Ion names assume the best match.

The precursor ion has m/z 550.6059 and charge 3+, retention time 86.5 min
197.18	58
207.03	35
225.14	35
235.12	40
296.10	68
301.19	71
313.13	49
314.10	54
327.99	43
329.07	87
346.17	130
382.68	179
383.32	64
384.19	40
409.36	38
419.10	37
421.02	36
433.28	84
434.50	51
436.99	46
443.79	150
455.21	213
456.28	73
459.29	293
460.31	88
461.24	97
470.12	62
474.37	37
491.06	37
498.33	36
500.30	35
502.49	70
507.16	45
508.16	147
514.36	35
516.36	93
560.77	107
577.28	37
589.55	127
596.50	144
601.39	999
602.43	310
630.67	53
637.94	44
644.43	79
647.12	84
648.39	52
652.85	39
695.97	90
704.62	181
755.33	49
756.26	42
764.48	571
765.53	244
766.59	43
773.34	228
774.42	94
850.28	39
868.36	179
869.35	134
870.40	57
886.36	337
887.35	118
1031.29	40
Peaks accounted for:
* 346.17 = y3
* 459.29 = y4
* 601.39 = y6
* 301.19 = y6^2
* 764.48 = y7
* 382.68 = y7^2
* 589.55 = y11^2
* 647.12 = y12^2
* 704.62 = y13^2
* 773.34 = b7
* 886.36 = b8
* 443.79 = b8^2
* 560.77 = b10^2
* 596.50 = b11^2
* 652.85 = b12^2
* 225.14 = b2-H2O
* 455.21 = b4-H2O
* 755.33 = b7-H2O
* 868.36 = b8-H2O
* 516.36 = b9-H2O^2
* 456.28 = b4-H2O 13C
* 460.31 = y4 13C
* 602.43 = y6 13C
* 765.53 = y7 13C
* 774.42 = b7 13C
* 887.35 = b8 13C
Potential peptides: {"EIDDADNLYAAIQAK": "90%"}
Mods: none | Formula: C71H112N18O27 | Theoretical neutral mass: 1648.7944 Da | Precursor neutral mass: 1648.796 Da

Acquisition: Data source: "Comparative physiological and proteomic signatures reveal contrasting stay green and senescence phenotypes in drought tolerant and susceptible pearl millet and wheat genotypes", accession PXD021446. The study's record names Triticum aestivum and [Pennisetum] glaucum subsp. monodii. Experimental condition: extract: total protein, SDS-PAGE pre-fractionated, in-gel tryptic digest. Digestion was done with trypsin. Fragmentation: CID; instrument: LTQ Orbitrap Elite. Low-resolution MS/MS; allow 0.5 m/z on fragment masses.